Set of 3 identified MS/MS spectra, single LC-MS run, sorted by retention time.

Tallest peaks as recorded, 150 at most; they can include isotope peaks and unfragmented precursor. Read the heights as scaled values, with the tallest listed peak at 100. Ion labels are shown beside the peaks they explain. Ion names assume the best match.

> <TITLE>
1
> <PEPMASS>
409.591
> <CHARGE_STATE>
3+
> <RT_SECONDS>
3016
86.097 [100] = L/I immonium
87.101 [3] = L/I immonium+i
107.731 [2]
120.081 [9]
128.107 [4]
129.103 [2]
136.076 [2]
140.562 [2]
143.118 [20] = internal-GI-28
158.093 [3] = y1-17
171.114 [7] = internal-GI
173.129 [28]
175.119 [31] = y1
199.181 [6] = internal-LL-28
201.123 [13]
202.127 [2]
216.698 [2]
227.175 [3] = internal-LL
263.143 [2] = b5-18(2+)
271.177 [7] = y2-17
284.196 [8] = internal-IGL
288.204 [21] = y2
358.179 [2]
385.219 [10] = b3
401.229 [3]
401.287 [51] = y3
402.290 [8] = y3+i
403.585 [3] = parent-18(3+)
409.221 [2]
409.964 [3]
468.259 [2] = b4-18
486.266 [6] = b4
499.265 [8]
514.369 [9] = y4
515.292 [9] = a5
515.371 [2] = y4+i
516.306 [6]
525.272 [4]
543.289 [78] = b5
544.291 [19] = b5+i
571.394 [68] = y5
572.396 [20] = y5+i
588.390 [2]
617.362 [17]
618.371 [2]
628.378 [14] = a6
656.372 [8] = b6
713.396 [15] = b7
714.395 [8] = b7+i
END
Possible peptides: {"RLDTGIGLLLR": "99%"}

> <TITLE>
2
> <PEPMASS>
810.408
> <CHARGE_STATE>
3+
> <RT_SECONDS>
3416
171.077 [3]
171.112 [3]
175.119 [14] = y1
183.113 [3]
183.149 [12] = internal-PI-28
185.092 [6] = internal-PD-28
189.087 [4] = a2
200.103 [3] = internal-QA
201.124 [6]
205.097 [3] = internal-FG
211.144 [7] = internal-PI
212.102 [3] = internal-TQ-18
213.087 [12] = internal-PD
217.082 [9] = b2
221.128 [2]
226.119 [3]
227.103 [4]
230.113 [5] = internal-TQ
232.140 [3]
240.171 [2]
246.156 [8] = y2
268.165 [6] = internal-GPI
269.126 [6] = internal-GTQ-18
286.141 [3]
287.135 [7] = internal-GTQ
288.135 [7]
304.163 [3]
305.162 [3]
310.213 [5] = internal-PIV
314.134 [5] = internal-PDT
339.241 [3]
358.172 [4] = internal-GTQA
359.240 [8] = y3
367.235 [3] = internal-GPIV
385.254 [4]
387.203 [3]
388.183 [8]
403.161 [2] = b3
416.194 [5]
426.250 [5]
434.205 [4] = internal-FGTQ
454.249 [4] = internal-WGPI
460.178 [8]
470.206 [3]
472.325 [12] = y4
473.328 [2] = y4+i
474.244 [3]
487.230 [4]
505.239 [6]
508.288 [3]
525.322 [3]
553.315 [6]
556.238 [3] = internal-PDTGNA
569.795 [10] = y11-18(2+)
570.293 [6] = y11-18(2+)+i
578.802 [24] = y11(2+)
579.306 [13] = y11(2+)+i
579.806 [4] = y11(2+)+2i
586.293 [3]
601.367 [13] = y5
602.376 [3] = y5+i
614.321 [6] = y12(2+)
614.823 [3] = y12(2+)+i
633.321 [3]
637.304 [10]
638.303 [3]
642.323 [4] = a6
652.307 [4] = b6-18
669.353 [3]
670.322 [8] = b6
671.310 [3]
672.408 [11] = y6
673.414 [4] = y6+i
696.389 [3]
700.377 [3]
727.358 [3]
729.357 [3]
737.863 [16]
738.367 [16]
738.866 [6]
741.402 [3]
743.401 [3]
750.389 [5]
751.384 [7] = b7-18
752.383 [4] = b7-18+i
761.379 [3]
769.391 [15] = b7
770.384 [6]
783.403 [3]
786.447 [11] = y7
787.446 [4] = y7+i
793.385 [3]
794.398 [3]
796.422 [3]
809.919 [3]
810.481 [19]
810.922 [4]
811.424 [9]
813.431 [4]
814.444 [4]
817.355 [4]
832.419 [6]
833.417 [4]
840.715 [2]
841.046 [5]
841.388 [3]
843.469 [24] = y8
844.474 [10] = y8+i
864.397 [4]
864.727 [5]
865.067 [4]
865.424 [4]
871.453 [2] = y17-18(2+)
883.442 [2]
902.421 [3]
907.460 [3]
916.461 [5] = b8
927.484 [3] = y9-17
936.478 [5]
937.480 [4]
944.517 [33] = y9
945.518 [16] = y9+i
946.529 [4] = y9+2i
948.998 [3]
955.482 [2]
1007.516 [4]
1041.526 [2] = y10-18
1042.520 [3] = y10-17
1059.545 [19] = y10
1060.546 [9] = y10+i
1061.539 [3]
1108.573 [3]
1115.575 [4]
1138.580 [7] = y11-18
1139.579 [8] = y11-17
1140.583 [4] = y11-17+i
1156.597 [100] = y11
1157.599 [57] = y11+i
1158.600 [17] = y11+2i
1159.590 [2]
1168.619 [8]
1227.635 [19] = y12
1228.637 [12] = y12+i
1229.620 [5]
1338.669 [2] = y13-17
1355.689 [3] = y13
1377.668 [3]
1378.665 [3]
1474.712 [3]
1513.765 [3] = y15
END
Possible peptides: {"TDWGPIVFGTQAPDTGNAEIIAR": "99%"}

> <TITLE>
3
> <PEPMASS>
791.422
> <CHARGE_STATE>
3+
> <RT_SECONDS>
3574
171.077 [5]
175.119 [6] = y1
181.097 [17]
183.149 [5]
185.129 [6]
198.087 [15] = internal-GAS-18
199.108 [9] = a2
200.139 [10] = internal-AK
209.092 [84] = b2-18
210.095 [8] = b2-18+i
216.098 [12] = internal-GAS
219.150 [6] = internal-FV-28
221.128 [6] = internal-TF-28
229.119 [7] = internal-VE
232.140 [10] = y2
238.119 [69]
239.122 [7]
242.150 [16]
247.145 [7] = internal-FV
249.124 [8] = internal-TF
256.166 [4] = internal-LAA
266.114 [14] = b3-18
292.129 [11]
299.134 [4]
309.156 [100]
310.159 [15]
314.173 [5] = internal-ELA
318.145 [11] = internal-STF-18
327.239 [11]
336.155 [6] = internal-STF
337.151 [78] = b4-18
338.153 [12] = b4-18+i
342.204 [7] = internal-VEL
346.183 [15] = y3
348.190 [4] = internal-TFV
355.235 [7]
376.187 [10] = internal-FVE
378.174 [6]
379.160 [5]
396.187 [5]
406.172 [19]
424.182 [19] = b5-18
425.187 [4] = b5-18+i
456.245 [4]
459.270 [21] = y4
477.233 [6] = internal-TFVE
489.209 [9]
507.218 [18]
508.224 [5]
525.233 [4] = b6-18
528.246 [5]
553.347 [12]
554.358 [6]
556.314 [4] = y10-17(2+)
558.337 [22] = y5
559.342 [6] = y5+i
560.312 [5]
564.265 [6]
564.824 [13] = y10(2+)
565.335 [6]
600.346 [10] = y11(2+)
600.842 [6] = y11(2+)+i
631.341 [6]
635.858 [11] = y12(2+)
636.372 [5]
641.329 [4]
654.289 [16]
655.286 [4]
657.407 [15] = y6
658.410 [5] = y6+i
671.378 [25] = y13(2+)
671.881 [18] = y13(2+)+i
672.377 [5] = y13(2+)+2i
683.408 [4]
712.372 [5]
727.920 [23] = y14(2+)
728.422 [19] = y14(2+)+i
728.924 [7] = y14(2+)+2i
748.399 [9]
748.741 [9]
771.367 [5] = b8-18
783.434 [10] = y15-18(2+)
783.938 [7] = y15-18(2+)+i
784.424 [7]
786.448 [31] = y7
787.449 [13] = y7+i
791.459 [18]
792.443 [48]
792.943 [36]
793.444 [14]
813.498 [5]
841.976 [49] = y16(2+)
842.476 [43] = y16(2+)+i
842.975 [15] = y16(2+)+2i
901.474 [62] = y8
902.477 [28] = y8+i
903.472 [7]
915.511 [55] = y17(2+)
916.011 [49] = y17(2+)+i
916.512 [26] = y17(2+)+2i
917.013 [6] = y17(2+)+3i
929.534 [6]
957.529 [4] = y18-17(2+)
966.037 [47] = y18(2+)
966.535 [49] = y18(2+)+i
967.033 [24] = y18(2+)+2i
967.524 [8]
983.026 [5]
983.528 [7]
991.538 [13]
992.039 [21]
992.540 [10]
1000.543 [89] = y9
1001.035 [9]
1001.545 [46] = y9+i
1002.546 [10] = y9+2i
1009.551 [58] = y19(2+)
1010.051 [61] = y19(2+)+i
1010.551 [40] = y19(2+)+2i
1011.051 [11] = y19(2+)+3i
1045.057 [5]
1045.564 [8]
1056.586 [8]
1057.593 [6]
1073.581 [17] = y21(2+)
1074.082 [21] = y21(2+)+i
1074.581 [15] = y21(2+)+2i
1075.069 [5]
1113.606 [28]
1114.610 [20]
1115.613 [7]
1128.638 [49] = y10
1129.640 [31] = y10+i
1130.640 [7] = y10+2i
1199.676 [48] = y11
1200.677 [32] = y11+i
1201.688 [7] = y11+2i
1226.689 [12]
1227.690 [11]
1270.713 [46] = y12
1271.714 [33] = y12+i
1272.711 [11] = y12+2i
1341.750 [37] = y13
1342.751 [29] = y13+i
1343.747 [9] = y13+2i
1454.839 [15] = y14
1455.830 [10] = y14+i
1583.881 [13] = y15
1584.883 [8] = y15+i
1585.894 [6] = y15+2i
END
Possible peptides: {"EPGASTFVELAAAKVDEVVLNGR": "99%"}
Likely also present: LAGLLGGADFLPAPLR/2 at m/z 790.96, with b2 185.129, b3 242.150, b4 355.235, y5 553.347, y7 813.498, y10 1056.586, y11 1113.606, y12 1226.689

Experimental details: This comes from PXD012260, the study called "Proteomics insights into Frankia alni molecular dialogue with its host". Sampled organism(s): Frankia alni ACN14a. Sample details: strain: ACN14a. Protease used: trypsin. Measured on Q Exactive.